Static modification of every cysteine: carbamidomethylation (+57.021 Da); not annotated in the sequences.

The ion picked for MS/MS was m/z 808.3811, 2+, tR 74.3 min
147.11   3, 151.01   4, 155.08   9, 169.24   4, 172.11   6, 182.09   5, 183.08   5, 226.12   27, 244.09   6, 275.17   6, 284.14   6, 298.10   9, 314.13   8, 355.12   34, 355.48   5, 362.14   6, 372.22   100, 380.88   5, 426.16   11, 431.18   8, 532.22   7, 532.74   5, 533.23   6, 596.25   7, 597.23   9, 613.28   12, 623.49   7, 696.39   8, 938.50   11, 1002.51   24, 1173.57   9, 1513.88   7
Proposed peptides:
* QADGAGNPWM(+15.99)TVPQK | 0.90
Molecular formula: C69H106N20O23S | Theoretical neutral mass: 1614.7460 Da | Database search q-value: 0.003 | From protein: 30S ribosomal protein S1 (B9G79_12765, A0A1Z3NA98) | Residues: 278-292 | Organism: Bdellovibrio bacteriovorus | Order not fixed by the main ion series: Q1-A5, G6-N7, P8-V12
Fragment matches: 372.22 is y3; 355.12 is b4-NH3; 226.12 is internal-PQ; 1002.51 is y8; 426.16 is b5-NH3; 597.23 is b7-NH3; 1173.57 is y10; 298.10 is b3-NH3; 431.18 is internal-PWM(+15.99); 532.22 is internal-PWM(+15.99)T; 596.25 is b7-H2O; 275.17 is y2; 244.09 is internal-ADG; 172.11 is a2; 284.14 is internal-PW; 183.08 is b2-NH3; 182.09 is b2-H2O; 147.11 is y1

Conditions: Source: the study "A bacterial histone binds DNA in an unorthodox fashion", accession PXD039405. Experimental condition: organism: Bdellovibrio bacteriovorus; material: cells; extract: whole cell extract; method: Q Exactive, HCD, 120 min gradient. The peptides come from proteins digested with trypsin. Fragmentation = HCD.